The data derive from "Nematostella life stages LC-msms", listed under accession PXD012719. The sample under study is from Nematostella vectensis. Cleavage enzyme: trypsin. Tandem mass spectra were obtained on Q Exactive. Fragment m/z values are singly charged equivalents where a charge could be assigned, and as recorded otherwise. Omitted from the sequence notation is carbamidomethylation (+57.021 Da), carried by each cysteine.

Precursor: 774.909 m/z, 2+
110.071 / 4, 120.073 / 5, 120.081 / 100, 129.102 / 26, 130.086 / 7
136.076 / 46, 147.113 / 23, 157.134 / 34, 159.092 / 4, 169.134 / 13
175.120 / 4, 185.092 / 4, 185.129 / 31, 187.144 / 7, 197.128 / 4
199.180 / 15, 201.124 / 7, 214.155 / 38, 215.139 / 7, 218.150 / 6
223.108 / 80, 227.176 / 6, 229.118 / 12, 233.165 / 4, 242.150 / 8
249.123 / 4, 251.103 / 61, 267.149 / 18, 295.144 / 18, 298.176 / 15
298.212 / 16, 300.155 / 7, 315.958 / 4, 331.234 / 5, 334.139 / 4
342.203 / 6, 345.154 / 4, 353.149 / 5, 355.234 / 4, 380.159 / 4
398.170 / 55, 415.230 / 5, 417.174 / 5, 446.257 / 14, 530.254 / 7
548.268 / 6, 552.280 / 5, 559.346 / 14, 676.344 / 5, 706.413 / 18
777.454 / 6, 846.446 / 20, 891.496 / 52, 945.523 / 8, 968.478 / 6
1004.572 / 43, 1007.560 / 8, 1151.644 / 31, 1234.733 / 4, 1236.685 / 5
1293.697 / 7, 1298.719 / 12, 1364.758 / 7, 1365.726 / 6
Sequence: SYFFINAFLDLAK - 99%
Explained intensity: 72%; Backbone bonds with an ion: 11 of 12; From protein: Bleomycin hydrolase (NEMVEDRAFT_v1g86594, A7RM23); Location: 114-126; Observed mass: 1547.803 Da
Fragment assignments: 120.081 = imm F | 129.102 = y1-H2O | 130.086 = y1-NH3 | 136.076 = imm Y | 147.113 = y1 | 157.134 = internal-LA-CO | 185.129 = internal-LA | 201.124 = y2-NH3 | 218.150 = y2 | 223.108 = a2 | 229.118 = internal-LD | 251.103 = b2 | 267.149 = internal-FF-CO | 295.144 = internal-FF | 300.155 = internal-DLA | 331.234 = y3 | 342.203 = internal-LDL | 380.159 = b3-H2O | 398.170 = b3 | 446.257 = y4 | 559.346 = y5 | 706.413 = y6 | 777.454 = y7 | 891.496 = y8 | 1004.572 = y9 | 1151.644 = y10 | 1298.719 = y11